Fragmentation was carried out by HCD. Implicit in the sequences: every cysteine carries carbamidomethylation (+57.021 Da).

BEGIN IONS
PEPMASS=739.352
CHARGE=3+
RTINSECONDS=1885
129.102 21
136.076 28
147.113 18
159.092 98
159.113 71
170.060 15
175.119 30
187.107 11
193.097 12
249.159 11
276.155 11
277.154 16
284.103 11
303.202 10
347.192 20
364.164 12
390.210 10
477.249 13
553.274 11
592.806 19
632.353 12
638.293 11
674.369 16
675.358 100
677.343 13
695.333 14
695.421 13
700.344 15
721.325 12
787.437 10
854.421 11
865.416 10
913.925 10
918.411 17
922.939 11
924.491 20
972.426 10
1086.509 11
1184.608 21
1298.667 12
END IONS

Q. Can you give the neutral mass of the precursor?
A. Computed: 2215.034 Da. Method: (m/z − 1.00728) × 3.

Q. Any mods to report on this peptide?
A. None.

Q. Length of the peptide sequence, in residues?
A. 19 residues long.

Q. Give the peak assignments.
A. W immonium (159.092), a2 (159.113), Y immonium (136.076), y1-H2O (129.102), y10 (1184.608), y3 (347.192), y8 (924.491), y10(2+) (592.806), y1 (147.113), b8 (918.411), y11 (1298.667), b2 (187.107), y2 (276.155), y16-NH3(2+) (913.925), y15(2+) (865.416), y7 (787.437)

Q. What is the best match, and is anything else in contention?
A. SVWNSDTQNPYHQQALAEK
Estimated probability: 99%
Other possibilities: nothing close

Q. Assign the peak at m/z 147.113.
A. That peak, m/z 147.113, is y1: the last residue (K), charge 1+.

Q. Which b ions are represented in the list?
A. b2 and b8.

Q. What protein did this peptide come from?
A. Gem-associated protein 4 (GEMIN4, P57678), residues 274 to 292.